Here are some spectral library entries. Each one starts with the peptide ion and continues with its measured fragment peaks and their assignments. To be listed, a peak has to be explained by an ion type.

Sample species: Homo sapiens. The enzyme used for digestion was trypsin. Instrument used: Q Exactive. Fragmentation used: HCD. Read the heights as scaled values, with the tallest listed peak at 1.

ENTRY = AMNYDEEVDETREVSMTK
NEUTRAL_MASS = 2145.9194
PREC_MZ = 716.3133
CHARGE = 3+
m/e;Rel. Int.;annotation
104.053;0.22;imm M
129.102;0.35;y_1-H2O
130.086;0.15;y_1-NH3
136.076;0.36;imm Y
147.113;0.32;y_1
175.090;1.00;a_2
203.085;0.45;b_2
246.091;0.12;internal-MN
248.160;0.31;y_2
250.118;0.41;internal-NY-CO
278.113;0.14;internal-NY
317.128;0.27;b_3
374.119;0.12;internal-DEE
466.233;0.25;y_4
540.770;0.13;y_9(2+)
647.818;0.19;y_11(2+)
712.338;0.24;y_12(2+)
767.853;0.18;y_13-H2O(2+)
776.860;0.43;y_13(2+)
834.372;0.75;y_14(2+)
915.904;0.58;y_15(2+)
964.414;0.27;y_16-NH3(2+)
972.926;0.65;y_16(2+)
1080.530;0.13;y_9
1195.563;0.23;y_10
1294.625;0.17;y_11
Posterior probability: 0.99